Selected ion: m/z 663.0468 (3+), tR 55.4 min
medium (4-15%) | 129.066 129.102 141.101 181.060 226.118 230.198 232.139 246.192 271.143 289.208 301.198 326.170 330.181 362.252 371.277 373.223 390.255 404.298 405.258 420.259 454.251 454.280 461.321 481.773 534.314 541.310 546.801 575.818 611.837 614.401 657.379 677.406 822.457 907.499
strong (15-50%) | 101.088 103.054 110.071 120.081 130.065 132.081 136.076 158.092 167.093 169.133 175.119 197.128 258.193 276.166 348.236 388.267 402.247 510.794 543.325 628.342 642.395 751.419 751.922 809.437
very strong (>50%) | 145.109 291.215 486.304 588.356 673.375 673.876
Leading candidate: [+144.1021]-IIDGVPVEITEK[+144.1021]ETR
Match probability: 0.99
PTMs: an iTRAQ 4-plex tag on the N-terminus and an iTRAQ 4-plex tag on K12; Theoretical neutral mass: 1986.1241 Da; Precursor mass error: -2.8 ppm; Cleavages seen: 10 of 14; From protein: Periostin (POSTN, Q15063); Residues: 736-750; Residues whose order the peaks leave open: P6-E8, T10-E11, K12-E13
Peaks accounted for:
y1 175.119
y2 276.166
y4 677.406
y6 907.499
y6(2+) 454.251
y7(2+) 510.794
y10(2+) 673.375
y12(2+) 751.419
b1 258.193
b2 371.277
b3 486.304
b4 543.325
b5 642.395
y1-17 158.092
a1 230.198
a5 614.401
internal PVE 326.170
whole tag 145.109
y10(2+) 13C 673.876

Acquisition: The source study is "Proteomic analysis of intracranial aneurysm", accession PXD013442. Source organism: Homo sapiens. Experimental condition: material: brain vessel tissue; groups in itraq mix: control and three intracranial aneurysm subgroups (pooled). The digestion used trypsin. Setup: LTQ Orbitrap, HCD.